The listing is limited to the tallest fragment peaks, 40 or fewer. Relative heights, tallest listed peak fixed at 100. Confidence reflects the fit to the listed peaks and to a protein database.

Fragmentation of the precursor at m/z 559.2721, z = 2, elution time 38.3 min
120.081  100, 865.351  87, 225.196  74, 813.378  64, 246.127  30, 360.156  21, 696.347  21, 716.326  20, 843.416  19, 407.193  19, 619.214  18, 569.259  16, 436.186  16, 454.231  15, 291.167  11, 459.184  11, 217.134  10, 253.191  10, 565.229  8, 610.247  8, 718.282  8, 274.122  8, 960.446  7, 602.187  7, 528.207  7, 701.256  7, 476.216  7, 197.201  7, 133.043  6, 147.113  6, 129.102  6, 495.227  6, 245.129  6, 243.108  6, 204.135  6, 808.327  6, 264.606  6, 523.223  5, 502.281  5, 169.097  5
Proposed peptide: [Delta:H(2)C(2)]-IIGGWEC[Carbamidomethyl]EK
Probability: 0.80
Other contenders: nothing close
Precursor neutral mass: 1116.530 Da
Peak assignments:
120.081  100 (?), 865.351  87 (y7), 225.196  74 (a2), 813.378  64 (?), 246.127  30 (?), 360.156  21 (?), 696.347  21 (?), 716.326  20 (?), 843.416  19 (?), 407.193  19 (?), 619.214  18 (?), 569.259  16 (?), 436.186  16 (y3), 454.231  15 (?), 291.167  11 (?), 459.184  11 (?), 217.134  10 (?), 253.191  10 (b2), 565.229  8 (y4), 610.247  8 (?), 718.282  8 (?), 274.122  8 (?), 960.446  7 (?), 602.187  7 (?), 528.207  7 (?), 701.256  7 (?), 476.216  7 (?), 197.201  7 (?), 133.043  6 (imm. C(cam)), 147.113  6 (y1), 129.102  6 (y1-H2O), 495.227  6 (?), 245.129  6 (?), 243.108  6 (?), 204.135  6 (?), 808.327  6 (y6), 264.606  6 (?), 523.223  5 (?), 502.281  5 (?), 169.097  5 (?)

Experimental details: In terms of species, the sample is from Equus caballus. Recorded for this sample: material: seminal plasma. The sample was digested using trypsin. Spectra from Q Exactive HF, fragmentation method HCD.